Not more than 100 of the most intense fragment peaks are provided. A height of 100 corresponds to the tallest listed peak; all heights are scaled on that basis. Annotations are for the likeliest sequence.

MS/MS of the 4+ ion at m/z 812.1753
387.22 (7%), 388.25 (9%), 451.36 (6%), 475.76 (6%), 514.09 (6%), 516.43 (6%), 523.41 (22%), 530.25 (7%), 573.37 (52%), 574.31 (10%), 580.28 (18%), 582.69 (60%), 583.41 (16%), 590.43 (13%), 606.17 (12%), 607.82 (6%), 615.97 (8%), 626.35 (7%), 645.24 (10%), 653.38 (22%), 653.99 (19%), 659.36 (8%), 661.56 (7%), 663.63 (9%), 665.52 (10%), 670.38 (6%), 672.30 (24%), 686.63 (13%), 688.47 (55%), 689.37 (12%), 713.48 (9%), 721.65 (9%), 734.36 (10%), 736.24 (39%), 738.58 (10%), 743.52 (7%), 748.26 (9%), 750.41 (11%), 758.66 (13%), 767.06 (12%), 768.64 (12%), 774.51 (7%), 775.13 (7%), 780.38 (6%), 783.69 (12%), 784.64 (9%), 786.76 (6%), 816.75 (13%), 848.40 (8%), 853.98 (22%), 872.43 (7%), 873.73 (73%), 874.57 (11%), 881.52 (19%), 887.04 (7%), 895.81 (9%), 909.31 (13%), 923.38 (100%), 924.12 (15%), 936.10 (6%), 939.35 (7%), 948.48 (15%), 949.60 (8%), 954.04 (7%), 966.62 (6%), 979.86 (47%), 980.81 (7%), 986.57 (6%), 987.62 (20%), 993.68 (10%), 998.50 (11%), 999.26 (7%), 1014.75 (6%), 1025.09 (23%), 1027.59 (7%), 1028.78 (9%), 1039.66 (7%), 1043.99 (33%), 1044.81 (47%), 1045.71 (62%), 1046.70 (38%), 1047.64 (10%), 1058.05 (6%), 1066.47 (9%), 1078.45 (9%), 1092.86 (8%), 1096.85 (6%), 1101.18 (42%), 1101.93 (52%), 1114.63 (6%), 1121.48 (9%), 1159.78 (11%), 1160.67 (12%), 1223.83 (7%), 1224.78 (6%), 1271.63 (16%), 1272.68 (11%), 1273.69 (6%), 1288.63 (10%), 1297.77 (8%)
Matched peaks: 387.22 is y3 +VIR; 516.43 is y4 +E; 573.37 is y5 +G; 688.47 is y6 +N[Deamidated]; 948.48 is y8 +FL; 1045.71 is y9 +P; 523.41 is y9^2+; 1159.78 is y10 +N; 1288.63 is y11 +E; 590.43 is b3 +[iTRAQ8plex]-LGD; 758.66 is b5 +PA; 1121.48 is b8 +EYA; 686.63 is b10^2+ +HL; 736.24 is b11^2+ +V; 873.73 is b13^2+ +QM[Oxidation]; 923.38 is b14^2+ +V; 979.86 is b15^2+ +I; 1043.99 is b16^2+ +E; 1101.18 is b17^2+ +N; 1027.59 is y9-18; 574.31 is y5 isotope; 689.37 is y6 isotope; 949.60 is y8 isotope; 1046.70 is y9 isotope
Putative peptide: [iTRAQ8plex]-LGDPAEYAHLVQM[Oxidation]VIENPFLN[Deamidated]GEVIR
Certainty: probable
Other contenders: [iTRAQ8plex]-LGDPAEYAH[Oxidation]LVQMVIENPFLN[Deamidated]GEVIR, outside chance
Localization is not certain.
PTMs: an iTRAQ 8-plex tag on the N-terminus, oxidation on M13 and deamidation on N21
Elemental formula: C139[13C]7H229N36[15N]O44S
Calculated monoisotopic mass: 3244.6745 Da
Cleavages seen: 15 of 25
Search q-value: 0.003
Stretches of unproven order: L1-D3, P4-A5, E6-A8, H9-L10, Q12-M13, F19-L20, V24-R26

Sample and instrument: The sample derives from Rattus rattus. Conditions of this sample: material: INS-1E insulinoma cells; strain: INS-1E. Digested with trypsin. Data were collected with CID fragmentation on LTQ Orbitrap Velos. Fragment masses are of low resolution, good to about 0.5 m/z.